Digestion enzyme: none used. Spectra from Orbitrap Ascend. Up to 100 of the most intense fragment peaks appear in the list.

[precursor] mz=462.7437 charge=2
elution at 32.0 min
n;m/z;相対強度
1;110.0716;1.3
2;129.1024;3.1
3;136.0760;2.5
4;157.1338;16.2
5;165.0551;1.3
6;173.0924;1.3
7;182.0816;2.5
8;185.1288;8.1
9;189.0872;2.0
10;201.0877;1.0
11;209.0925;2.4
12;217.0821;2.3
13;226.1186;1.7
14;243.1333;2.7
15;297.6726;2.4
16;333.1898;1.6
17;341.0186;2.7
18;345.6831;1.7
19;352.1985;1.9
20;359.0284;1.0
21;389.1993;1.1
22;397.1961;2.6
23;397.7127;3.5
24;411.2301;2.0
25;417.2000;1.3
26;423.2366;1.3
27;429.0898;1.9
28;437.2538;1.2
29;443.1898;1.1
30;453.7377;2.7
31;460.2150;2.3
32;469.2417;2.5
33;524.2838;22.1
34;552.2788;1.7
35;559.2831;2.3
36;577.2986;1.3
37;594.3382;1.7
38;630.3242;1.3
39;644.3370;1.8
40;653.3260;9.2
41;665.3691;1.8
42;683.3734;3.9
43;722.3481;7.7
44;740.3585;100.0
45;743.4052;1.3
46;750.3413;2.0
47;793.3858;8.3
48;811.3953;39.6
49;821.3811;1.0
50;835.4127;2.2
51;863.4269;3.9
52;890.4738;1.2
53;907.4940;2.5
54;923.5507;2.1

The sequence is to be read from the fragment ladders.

Converting the precursor at m/z 462.7437 (2+) to neutral mass gives 923.473 Da.

y ladder as read from the C-terminus, with water plus a proton (19.018) as the base:
y1 182.0816: +163.0638 = Y
y3 437.2538: +255.1722 = possibly R + V (order not shown)
y4 524.2838: +87.0300 = S
y5 653.3260: +129.0422 = E
y6 740.3585: +87.0325 = S
y7 811.3953: +71.0368 = A
Beyond the last y ion, up to the whole peptide (MH+): 113.08 = L/I

b fragments, read from the N-terminus, starting with one proton (1.007):
b2 185.1288: +184.1215 = possibly A + L/I (order not shown)
b? 644.3370: +459.2082 = a gap that this step does not resolve
b? 743.4052: +99.0682 = V
The last b ion falls 163.06 short of MH+ minus water, which corresponds to Y

The complement of y 437.2538 lies 156.10 from b 644.3370: R

So the match is LASESRVY, and its mass works out to 923.471 Da. Telling L from I takes more than these masses.

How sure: 0.99
Marked peaks: 182.0816 = y1; 437.2538 = y3; 524.2838 = y4; 653.3260 = y5; 740.3585 = y6; 811.3953 = y7; 185.1288 = b2; 644.3370 = b6; 743.4052 = b7; 722.3481 = y6-H2O; 793.3858 = y7-H2O; 397.1961 = y7-H2O++; 157.1338 = a2; 453.7377 = p-H2O++; 189.0872 = internal-SE-CO; 217.0821 = internal-SE; 460.2150 = internal-SESR; 136.0760 = imm Y
Looks chimeric with: NKTIHAEL, 2+, precursor 463.26. Ions: 469.2417 = y4; 594.3382 = b5; 665.3691 = b6; 683.3734 = y6